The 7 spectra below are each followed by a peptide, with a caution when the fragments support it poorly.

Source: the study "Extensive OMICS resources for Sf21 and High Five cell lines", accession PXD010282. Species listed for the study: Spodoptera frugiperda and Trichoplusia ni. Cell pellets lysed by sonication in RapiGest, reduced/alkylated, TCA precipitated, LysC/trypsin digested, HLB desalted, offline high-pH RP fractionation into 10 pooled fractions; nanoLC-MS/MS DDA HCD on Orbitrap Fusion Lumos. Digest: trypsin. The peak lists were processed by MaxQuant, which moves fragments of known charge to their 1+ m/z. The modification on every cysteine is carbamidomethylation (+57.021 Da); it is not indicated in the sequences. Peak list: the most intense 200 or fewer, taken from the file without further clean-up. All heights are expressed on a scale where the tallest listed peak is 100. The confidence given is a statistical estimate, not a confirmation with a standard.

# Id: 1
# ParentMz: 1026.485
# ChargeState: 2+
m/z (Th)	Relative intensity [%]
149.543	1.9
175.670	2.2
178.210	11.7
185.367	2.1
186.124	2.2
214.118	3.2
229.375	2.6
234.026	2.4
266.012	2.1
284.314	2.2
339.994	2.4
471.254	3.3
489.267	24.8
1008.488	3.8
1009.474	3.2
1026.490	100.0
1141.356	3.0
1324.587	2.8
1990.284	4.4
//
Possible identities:
1) VNKNIQGDTNDYSNNDLK, 0.40
2) other, 0.60
Ion assignments: 489.267 (y(4)), 214.118 (b(2)), 471.254 (y(4)-18), 186.124 (a(2)), 1026.490 (precursor(2+))

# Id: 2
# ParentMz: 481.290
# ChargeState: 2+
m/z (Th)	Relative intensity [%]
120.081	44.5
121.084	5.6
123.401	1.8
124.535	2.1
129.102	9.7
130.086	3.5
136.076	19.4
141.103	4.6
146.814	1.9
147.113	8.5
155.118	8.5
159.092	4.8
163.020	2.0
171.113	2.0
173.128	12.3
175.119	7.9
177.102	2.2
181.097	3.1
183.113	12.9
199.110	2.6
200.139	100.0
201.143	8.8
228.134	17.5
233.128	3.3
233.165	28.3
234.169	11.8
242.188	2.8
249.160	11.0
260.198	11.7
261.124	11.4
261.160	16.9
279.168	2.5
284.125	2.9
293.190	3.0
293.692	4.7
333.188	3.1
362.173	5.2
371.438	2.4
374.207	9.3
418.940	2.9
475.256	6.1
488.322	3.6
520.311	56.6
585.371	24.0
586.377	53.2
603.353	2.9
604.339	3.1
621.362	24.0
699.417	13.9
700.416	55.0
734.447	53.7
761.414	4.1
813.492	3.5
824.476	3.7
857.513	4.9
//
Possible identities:
1) NIITPYLK, 0.85
2) other, 0.15
Ion assignments: 147.113 (y(1)), 260.198 (y(2)), 520.311 (y(4)), 621.362 (y(5)), 734.447 (y(6)), 228.134 (b(2)), 129.102 (y(1)-18), 130.086 (y(1)-17), 242.188 (y(2)-18), 603.353 (y(5)-18), 604.339 (y(5)-17), 200.139 (a(2)), 171.113 (int TP-28), 181.097 (int TP-18), 199.110 (int TP), 233.128 (int PY-28), 261.124 (int PY), 362.173 (int TPY), 374.207 (int PYL), 475.256 (int ITPY), 136.076 (imm Y), 201.143 (a(2) 13C)

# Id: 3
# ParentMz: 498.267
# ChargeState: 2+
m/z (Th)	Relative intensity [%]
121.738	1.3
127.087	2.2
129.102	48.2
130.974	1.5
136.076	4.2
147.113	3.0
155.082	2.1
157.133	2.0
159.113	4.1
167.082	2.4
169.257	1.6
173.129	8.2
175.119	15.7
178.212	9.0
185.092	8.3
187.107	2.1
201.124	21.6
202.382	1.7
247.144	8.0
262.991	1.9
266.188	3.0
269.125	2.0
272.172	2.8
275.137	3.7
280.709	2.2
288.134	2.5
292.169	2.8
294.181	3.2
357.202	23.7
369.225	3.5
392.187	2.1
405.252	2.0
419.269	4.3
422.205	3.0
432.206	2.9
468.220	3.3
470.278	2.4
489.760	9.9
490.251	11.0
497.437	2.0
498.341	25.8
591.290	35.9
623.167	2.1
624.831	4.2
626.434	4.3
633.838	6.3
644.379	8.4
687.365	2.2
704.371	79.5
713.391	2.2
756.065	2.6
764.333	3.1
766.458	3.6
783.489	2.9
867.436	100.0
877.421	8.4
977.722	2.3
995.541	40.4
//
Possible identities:
1) KYITWER, 0.60
2) other, 0.40
Ion assignments: 175.119 (y(1)), 490.251 (y(3)), 591.290 (y(4)), 704.371 (y(5)), 867.436 (y(6)), 292.169 (b(2)), 405.252 (b(3)), 275.137 (b(2)-17), 489.760 (precursor-17(2+)), 288.134 (int TW), 136.076 (imm Y)

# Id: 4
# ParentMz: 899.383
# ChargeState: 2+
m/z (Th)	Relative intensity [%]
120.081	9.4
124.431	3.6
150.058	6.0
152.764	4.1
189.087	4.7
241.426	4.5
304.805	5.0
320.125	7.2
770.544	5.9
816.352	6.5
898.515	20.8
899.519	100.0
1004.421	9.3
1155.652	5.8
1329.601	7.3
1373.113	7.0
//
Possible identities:
1) TSTSTSSSHQPDLFGDM, 0.90
Ion assignments: 150.058 (y(1)), 189.087 (b(2)), 1004.421 (b(10)), 1329.601 (b(13)), 816.352 (b(16)-17(2+)), 320.125 (int FGD), 120.081 (imm F)

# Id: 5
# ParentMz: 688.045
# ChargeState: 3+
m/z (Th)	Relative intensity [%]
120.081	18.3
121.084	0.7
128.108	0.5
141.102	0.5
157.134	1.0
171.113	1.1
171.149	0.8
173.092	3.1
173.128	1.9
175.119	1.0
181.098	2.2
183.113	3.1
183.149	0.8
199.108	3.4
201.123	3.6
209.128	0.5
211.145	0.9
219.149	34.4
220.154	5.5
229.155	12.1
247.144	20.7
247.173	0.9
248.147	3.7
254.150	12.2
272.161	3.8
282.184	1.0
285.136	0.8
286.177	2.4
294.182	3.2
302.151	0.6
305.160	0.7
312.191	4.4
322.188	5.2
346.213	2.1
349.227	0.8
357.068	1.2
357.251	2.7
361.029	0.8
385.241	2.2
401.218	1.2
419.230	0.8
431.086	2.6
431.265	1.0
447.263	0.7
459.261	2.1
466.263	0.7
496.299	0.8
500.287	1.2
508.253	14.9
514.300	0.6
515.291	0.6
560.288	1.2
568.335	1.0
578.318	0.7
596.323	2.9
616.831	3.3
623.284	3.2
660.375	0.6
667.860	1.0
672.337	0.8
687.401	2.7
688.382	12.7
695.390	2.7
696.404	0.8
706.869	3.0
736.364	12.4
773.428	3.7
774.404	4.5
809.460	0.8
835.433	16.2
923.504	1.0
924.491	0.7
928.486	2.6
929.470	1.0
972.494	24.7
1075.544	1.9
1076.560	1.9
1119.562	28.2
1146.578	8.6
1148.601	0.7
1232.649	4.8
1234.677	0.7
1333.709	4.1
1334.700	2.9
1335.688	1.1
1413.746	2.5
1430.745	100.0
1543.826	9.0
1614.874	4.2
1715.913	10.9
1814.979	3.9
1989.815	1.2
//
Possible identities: unidentified

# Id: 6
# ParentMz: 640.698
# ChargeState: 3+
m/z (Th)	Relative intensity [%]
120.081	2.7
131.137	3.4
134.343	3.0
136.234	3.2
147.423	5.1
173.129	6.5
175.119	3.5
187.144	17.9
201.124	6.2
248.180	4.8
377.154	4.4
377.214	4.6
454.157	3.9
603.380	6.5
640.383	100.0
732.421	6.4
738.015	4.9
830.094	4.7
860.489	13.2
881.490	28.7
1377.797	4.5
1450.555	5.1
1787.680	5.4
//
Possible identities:
1) SLISVSQPQVHSVNIRR, 0.40
2) other, 0.60
Ion assignments: 175.119 (y(1)), 881.490 (y(7)), 860.489 (y(15)(2+)), 201.124 (b(2)), 173.129 (a(2))

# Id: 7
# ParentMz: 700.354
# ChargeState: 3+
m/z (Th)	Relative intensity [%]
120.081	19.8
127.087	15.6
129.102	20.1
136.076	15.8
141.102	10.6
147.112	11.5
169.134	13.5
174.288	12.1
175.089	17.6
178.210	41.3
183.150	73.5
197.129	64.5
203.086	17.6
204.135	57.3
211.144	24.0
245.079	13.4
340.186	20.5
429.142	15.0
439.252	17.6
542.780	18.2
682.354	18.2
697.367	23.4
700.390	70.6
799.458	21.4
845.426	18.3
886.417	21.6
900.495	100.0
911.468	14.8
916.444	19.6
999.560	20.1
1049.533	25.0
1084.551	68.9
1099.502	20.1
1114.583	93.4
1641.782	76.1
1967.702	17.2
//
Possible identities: no confident match